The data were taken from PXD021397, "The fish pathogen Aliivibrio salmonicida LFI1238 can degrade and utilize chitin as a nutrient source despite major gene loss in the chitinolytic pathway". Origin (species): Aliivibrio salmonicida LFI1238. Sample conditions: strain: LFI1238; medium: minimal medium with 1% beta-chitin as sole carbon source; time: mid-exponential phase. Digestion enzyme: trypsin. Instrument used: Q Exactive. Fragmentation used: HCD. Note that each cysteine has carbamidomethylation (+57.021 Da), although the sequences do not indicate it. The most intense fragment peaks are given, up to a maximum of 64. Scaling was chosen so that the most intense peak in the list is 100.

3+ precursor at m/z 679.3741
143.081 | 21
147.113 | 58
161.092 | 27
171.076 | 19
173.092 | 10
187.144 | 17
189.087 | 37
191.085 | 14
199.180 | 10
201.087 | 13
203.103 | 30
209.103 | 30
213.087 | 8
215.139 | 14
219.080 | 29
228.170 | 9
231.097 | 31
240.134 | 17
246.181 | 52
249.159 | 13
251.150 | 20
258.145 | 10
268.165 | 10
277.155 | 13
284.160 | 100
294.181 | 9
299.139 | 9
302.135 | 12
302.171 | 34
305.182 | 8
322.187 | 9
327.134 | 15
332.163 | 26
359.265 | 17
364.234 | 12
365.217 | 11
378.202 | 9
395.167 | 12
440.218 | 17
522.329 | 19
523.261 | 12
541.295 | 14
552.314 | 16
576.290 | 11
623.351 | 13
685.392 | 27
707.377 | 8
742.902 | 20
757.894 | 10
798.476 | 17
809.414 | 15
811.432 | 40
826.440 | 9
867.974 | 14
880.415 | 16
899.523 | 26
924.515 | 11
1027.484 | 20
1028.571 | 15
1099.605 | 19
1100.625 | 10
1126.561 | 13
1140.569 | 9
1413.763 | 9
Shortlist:
#1 STLIHAGEKAETLYYIVK (99%)
Modified residues: none | Monoisotopic mass: 2035.0990 Da | Precursor error: +0.7 ppm | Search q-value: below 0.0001 | Organism: Aliivibrio salmonicida | Measured neutral mass: 2035.100 Da | Order not fixed by the main ion series: S1-T2, G7-E8
Annotated peaks: y1+ = 147.113 | a2+ = 161.092 | b2-H2O+ = 171.076 | internal AE-CO = 173.092 | internal TL-CO = 187.144 | b2+ = 189.087 | internal AE = 201.087 | internal ET-CO = 203.103 | internal HA = 209.103 | internal ET-H2O = 213.087 | internal TL = 215.139 | y2-H2O+ = 228.170 | internal ET = 231.097 | internal EK-H2O = 240.134 | y2+ = 246.181 | internal LY-CO = 249.159 | internal IH = 251.150 | internal EK = 258.145 | internal LY = 277.155 | b3-H2O+ = 284.160 | internal YY-CO = 299.139 | internal AET = 302.135 | b3+ = 302.171 | internal IHA = 322.187 | internal YY = 327.134 | y3+ = 359.265 | internal LIH = 364.234 | internal TLY = 378.202 | internal HAGE = 395.167 | internal LYY = 440.218 | y4+ = 522.329 | y9-H2O++ = 541.295 | b5+ = 552.314 | b6+ = 623.351 | y5+ = 685.392 | y13++ = 742.902 | b14++ = 757.894 | y6+ = 798.476 | b8+ = 809.414 | y14++ = 811.432 | y15++ = 867.974 | y7+ = 899.523 | y16++ = 924.515 | y8+ = 1028.571 | y9+ = 1099.605 | y12+ = 1413.763